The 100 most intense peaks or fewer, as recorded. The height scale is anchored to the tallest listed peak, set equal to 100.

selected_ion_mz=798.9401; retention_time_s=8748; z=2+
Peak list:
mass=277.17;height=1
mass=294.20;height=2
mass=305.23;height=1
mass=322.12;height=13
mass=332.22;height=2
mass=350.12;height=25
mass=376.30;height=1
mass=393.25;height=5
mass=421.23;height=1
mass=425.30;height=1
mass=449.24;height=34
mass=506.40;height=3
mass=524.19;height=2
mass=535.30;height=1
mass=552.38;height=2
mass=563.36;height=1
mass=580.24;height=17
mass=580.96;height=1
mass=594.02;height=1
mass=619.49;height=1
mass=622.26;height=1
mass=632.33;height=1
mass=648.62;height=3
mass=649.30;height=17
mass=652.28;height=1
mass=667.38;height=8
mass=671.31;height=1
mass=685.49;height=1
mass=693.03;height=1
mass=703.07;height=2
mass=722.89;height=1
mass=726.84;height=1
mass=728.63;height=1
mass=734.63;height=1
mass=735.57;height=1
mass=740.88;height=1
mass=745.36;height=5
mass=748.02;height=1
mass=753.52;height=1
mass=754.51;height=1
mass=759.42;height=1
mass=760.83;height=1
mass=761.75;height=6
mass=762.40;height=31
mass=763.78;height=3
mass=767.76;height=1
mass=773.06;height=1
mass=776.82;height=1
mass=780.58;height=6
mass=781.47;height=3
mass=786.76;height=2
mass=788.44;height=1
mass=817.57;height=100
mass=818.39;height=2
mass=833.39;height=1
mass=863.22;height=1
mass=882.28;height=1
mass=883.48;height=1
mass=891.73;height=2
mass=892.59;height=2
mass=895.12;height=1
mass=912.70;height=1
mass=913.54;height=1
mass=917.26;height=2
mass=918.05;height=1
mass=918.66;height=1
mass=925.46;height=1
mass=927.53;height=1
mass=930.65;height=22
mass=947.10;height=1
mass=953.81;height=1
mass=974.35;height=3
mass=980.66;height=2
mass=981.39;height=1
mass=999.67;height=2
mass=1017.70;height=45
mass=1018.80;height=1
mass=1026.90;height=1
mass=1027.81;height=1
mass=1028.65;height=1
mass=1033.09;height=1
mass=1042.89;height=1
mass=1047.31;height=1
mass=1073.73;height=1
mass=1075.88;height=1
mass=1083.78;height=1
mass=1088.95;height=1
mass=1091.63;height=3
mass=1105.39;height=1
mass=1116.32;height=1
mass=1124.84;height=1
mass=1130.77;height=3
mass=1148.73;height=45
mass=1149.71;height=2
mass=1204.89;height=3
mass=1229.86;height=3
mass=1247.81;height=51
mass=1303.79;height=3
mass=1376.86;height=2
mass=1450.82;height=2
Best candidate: [Carbamidomethyl]-YEVMSIPTLIVFK
Estimated probability: 0.70
Could also be: YE[Carbamidomethyl]VMSIPTLIVFK - 0.10; another sequence or form - 0.20
Measured neutral mass: 1595.866 Da
What each peak is (best match):
  322.12 a2
  350.12 b2
  393.25 y3
  449.24 b3
  506.40 y4
  580.24 b4
  649.30 b5-H2O
  667.38 b5
  762.40 b6-H2O
  780.58 b6
  781.47 b6 isotope
  817.57 y7
  818.39 y7 isotope
  930.65 y8
  1017.70 y9
  1018.80 y9 isotope
  1091.63 b9
  1130.77 y10-H2O
  1148.73 y10
  1149.71 y10 isotope
  1204.89 b10
  1229.86 y11-H2O
  1247.81 y11
  1303.79 b11

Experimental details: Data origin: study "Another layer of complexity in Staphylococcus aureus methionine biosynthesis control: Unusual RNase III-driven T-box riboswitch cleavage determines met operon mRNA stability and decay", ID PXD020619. Taxonomy: Staphylococcus aureus subsp. aureus str. Newman. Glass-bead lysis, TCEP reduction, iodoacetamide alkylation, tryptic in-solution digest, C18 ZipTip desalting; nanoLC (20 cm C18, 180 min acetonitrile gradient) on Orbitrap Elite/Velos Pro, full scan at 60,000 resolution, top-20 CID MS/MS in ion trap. Sample conditions: strain: Newman; material: cells; medium: chemically defined medium without methionine; treatment: methionine addition after methionine deprivation; dose: 10 mM methionine; time: 240 min after methionine addition; method: Orbitrap Elite, label-free. The peptides come from proteins digested with trypsin. MS2 fragmentation method: CID. Fragments were measured at unit resolution, so match them within 0.5 m/z.